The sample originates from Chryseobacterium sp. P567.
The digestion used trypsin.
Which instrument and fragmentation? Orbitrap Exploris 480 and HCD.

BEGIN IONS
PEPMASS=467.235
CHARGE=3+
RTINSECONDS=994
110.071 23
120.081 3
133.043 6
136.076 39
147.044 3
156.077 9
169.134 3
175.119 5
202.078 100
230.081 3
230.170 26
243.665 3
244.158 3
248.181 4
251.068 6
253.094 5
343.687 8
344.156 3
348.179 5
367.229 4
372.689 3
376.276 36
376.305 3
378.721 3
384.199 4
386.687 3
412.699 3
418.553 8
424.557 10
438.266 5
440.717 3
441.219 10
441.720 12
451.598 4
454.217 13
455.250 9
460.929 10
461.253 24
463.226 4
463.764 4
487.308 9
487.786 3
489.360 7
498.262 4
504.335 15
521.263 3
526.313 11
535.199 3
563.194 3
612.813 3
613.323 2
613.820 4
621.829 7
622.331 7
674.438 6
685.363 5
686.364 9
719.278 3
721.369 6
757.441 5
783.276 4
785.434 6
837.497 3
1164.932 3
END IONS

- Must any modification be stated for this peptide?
  Yes, this peptide has oxidation on M2 and a TMT 6/10/11-plex tag on K9.

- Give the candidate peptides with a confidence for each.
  {"YM[Oxidation]DHYGIQK[TMT6plex]": 0.99}

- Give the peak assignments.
  110.071 (imm H); 136.076 (imm Y); 230.170 (tag ion); 244.158 (y2-NH3(2+)); 376.276 (y1); 487.308 (y2-NH3); 487.786 (y6(2+)); 504.335 (y2); 535.199 (a4); 563.194 (b4); 674.438 (y4); 719.278 (b6-CH4SO); 783.276 (b6); 837.497 (y5)